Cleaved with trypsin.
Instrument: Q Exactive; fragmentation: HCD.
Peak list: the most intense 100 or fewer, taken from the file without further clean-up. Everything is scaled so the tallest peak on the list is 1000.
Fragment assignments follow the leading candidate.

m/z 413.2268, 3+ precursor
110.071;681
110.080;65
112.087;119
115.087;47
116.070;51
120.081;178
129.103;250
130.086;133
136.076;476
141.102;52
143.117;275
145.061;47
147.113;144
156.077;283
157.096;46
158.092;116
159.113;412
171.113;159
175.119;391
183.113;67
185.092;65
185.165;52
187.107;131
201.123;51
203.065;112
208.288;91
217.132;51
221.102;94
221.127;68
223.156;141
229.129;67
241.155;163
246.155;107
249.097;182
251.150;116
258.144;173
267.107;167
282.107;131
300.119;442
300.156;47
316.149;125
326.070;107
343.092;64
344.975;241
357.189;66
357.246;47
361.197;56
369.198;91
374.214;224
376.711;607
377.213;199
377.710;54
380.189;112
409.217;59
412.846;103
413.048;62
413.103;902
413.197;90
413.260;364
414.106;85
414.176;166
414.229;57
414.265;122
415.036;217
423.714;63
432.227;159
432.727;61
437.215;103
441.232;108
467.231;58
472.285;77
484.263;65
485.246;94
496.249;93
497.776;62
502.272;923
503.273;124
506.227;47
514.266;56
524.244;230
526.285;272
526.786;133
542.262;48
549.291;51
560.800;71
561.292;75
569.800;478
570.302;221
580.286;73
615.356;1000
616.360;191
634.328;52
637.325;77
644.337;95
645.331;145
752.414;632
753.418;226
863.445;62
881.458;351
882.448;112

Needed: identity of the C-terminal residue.
The residue is arginine (R).

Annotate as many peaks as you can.
175.12 is y1 +R, 246.16 is y2 +A, 374.21 is y3 +Q, 502.27 is y4 +Q, 615.36 is y5 +I, 752.41 is y6 +H, 376.71 is y6++, 881.46 is y7 +E, 441.23 is y7++, 497.78 is y8++ +L, 526.29 is y9++ +G, 569.80 is y10++ +S, 187.11 is b2 +VS, 158.09 is y1-NH3, 229.13 is y2-NH3, 357.19 is y3-NH3, 484.26 is y4-H2O, 485.25 is y4-NH3, 863.45 is y7-H2O, 432.23 is y7-H2O++, 560.80 is y10-H2O++, 561.29 is y10-NH3++, 159.11 is a2, 143.12 is internal GL-CO, 145.06 is internal SG, 171.11 is internal GL, 223.16 is internal HI-CO, 249.10 is internal EH-H2O, 251.15 is internal HI, 258.14 is internal SGL, 267.11 is internal EH, 300.16 is internal GLE, 380.19 is internal LEH, 437.22 is internal GLEH, 110.07 is imm H, 112.09 is imm R-NH3, 377.21 is y6++ M+1, 377.71 is y6++ M+2, 432.73 is y7-H2O++ M+1, 503.27 is y4 M+1, 526.79 is y9++ M+1, 570.30 is y10++ M+1, 616.36 is y5 M+1, 753.42 is y6 M+1

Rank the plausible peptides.
* VSGLEHIQQAR [99%]

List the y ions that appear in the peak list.
y1, y2, y3, y4, y5, y6, y7, y8, y9 and y10.

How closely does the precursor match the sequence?
+0.9 ppm, based on a calculated m/z of 413.2264.

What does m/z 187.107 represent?
m/z 187.107 is due to b2, that is, the first 2 residues (VS), charge 1+.

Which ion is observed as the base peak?
m/z 615.356 is assigned as y5, that is, the last 5 residues (IQQAR), charge 1+.